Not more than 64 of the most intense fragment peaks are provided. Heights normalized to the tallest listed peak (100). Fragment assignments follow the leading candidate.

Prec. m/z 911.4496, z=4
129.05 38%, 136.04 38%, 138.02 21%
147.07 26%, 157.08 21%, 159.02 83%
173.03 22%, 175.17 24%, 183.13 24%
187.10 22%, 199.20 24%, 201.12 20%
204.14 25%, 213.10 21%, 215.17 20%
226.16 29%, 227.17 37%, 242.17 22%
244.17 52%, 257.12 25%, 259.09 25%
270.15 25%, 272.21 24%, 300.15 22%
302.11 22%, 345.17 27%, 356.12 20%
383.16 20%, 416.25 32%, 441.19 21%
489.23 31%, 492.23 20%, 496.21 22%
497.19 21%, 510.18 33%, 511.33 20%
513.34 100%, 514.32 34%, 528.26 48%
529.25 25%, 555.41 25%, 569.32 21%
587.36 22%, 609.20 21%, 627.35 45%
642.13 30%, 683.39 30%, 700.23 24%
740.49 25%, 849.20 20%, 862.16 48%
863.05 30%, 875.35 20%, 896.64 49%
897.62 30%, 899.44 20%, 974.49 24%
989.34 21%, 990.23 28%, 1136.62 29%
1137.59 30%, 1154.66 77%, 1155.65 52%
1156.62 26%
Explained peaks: no assignments
Possible peptides: not identified
Measured neutral mass: 3641.769 Da

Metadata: Species of origin: Mus musculus. The data come from Orbitrap Fusion Lumos. Fragments were measured at unit resolution, so match them within 0.5 m/z.